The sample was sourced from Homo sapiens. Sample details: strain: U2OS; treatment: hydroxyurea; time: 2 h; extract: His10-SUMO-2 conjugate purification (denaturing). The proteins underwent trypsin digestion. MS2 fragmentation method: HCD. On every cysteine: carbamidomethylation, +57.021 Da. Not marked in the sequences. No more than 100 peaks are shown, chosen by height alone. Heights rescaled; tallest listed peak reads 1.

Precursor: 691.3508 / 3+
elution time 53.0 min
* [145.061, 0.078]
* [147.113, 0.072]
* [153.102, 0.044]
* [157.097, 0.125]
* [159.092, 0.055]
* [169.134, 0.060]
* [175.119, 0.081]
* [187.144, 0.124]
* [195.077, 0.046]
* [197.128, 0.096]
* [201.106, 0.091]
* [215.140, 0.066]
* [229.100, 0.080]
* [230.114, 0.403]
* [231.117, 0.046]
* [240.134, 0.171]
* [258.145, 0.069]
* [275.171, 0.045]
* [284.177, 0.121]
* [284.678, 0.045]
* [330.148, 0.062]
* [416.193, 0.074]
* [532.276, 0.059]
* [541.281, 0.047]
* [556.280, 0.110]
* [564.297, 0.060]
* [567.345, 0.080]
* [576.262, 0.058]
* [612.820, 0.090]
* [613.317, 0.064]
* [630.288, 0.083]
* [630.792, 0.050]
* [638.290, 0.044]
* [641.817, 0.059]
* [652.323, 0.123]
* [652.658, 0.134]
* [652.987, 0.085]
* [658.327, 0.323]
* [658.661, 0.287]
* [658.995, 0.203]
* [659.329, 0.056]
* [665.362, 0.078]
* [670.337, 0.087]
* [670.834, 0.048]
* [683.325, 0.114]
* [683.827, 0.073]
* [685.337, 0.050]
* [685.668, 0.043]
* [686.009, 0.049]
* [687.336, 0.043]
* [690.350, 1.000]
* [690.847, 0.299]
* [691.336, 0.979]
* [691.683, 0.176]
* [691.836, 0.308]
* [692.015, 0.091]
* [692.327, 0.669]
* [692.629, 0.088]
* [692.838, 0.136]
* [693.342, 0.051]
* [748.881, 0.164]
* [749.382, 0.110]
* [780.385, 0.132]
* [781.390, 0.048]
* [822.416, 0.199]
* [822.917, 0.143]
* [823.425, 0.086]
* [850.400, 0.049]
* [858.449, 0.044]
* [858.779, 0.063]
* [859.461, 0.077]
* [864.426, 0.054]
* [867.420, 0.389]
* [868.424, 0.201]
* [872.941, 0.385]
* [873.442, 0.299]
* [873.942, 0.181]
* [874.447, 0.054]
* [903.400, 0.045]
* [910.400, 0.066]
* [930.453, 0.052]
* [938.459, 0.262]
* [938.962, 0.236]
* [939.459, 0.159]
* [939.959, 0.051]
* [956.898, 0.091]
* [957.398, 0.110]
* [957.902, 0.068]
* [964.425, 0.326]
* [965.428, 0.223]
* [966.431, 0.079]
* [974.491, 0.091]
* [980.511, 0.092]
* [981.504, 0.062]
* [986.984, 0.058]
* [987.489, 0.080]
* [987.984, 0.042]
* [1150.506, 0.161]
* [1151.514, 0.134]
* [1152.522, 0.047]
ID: VPMTFITNSNGEVDHRVR (secure)
PTMs: none; Precursor mass error: +1.8 ppm; Intensity explained: 30%; Bonds covered: 9 of 17; Species: Homo sapiens; Measured neutral mass: 2071.031 Da
Fragment matches: 872.941 (y15^2) | 658.327 (y17^3) | 873.442 (y15^2 13C) | 658.661 (y17^3 13C) | 938.459 (y16^2) | 938.962 (y16^2 13C) | 658.995 (y17^3 13C2) | 822.416 (y14^2) | 873.942 (y15^2 13C2) | 748.881 (y13^2) | 939.459 (y16^2 13C2) | 822.917 (y14^2 13C) | 284.177 (y4^2) | 749.382 (y13^2 13C) | 197.128 (b2) | 823.425 (y14^2 13C2) | 175.119 (y1) | 987.489 (y17^2 13C) | 567.345 (y4) | 330.148 (PMT internal) | 169.134 (a2) | 641.817 (y11^2) | 532.276 (y9-H2O^2) | 986.984 (y17^2) | 659.329 (y17^3 13C3) | 864.426 (y15-NH3^2) | 874.447 (y15^2 13C3) | 939.959 (y16^2 13C3) | 541.281 (y9^2) | 284.678 (y4^2 13C) | 987.984 (y17^2 13C2)